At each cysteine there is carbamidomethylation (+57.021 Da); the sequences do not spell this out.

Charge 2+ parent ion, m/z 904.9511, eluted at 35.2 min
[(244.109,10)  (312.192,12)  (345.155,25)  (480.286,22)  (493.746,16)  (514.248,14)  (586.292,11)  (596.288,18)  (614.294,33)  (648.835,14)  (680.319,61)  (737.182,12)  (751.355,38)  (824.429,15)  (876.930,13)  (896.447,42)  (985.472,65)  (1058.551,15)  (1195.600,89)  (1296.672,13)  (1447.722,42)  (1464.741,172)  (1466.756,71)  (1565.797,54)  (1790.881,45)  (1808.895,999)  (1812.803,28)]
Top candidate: GWTPATPIPHAPNYMR (probable)
Modifications: none
Calculated mass: 1807.8828 Da
Share of listed intensity explained: 89%
Backbone bonds with an ion: 7 of 15
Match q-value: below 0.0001
Species: Caulobacter vibrioides
Residues the ladder does not order: G1-W2, P4-A5, P7-I8, P9-H10, P12-R16
What each peak is: y5 = 680.319 | y6 = 751.355 | y8 = 985.472 | y10 = 1195.600 | y11 = 1296.672 | y11^2 = 648.835 | y13 = 1464.741 | y14 = 1565.797 | b2 = 244.109 | b3 = 345.155 | b6 = 614.294 | b8 = 824.429 | b10 = 1058.551 | y13-NH3 = 1447.722 | b6-H2O = 596.288 | p-NH3^2 = 896.447 | p = 1808.895 | internal TPI = 312.192 | internal PATPI = 480.286

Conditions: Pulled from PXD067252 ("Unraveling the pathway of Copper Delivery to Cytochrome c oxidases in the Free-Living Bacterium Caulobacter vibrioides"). The analysed material came from Caulobacter vibrioides NA1000. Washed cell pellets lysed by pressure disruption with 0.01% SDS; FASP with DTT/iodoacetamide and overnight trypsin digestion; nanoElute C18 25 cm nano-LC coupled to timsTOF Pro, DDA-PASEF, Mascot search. The digesting enzyme was trypsin. What were the spectra measured on? timsTOF Pro.